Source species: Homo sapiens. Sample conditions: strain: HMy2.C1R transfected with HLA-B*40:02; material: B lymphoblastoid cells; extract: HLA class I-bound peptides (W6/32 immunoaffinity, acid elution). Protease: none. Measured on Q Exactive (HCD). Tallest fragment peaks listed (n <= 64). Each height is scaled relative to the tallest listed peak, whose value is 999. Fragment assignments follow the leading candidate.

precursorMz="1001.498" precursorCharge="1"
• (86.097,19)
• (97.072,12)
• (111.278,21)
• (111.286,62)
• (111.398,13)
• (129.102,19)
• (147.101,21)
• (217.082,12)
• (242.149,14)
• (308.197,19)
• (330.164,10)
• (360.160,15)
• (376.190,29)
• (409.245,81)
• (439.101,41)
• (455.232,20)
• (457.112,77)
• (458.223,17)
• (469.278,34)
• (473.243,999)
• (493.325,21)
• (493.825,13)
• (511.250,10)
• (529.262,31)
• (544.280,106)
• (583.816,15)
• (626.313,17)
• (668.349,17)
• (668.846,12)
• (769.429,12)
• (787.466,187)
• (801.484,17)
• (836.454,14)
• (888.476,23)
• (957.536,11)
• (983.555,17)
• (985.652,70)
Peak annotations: [(86.097, "imm(L/I)"), (217.082, "b2"), (242.149, "internal LQ"), (308.197, "internal PPL"), (330.164, "b3"), (376.190, "y3"), (409.245, "y4-CH4SO"), (455.232, "y4-H2O"), (458.223, "b4"), (473.243, "y4"), (511.250, "b5-H2O"), (529.262, "b5"), (544.280, "y5"), (626.313, "b6"), (836.454, "b8")]
Proposed sequence: SELQAPPLM[+15.9949] 99%
Modified residues: oxidation on M9 | Chemical formula: C43H72N10O15S | Share of listed intensity explained: 66% | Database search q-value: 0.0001 | From protein: MAD2L1-binding protein (MAD2L1BP, Q15013)